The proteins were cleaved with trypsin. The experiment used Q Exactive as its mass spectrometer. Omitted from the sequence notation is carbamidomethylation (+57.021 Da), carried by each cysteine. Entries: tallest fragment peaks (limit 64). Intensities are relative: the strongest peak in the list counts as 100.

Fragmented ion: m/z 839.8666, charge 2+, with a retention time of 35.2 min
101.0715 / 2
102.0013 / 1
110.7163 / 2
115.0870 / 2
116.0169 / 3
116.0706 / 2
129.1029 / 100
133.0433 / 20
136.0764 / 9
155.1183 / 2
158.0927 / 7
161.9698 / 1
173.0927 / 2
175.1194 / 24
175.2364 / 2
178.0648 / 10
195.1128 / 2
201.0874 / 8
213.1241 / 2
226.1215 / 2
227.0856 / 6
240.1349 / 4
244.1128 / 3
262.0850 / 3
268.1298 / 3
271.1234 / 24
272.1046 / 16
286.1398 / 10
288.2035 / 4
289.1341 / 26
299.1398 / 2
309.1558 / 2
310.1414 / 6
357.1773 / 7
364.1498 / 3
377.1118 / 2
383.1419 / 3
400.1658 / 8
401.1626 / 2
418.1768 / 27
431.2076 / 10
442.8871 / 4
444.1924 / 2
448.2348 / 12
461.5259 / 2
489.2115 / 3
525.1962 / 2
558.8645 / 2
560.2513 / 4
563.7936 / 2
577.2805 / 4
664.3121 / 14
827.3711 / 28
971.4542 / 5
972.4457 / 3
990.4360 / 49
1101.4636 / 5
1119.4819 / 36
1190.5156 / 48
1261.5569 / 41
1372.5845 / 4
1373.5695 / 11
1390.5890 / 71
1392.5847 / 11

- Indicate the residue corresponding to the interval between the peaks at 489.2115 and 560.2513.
  The spacing comes out at 71.0398. That corresponds to alanine (A), residue mass 71.0371.

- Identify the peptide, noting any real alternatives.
  - CKEAAEYYSECLR (99%)

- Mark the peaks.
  {"133.0433": "a(1)", "136.0764": "imm. Y", "158.0927": "y(1)-17", "173.0927": "EA-28 internal", "175.1194": "y(1)", "201.0874": "EA internal", "271.1234": "b(2)-18", "272.1046": "b(2)-17", "288.2035": "y(2)", "289.1341": "b(2)", "364.1498": "AEY internal", "377.1118": "SEC internal", "400.1658": "b(3)-18", "418.1768": "b(3)", "431.2076": "y(3)-17", "448.2348": "y(3)", "489.2115": "b(4)", "560.2513": "b(5)", "577.2805": "y(4)", "664.3121": "y(5)", "827.3711": "y(6)", "990.4360": "y(7)", "1101.4636": "y(8)-18", "1119.4819": "y(8)", "1190.5156": "y(9)", "1261.5569": "y(10)", "1372.5845": "y(11)-18", "1373.5695": "y(11)-17", "1390.5890": "y(11)"}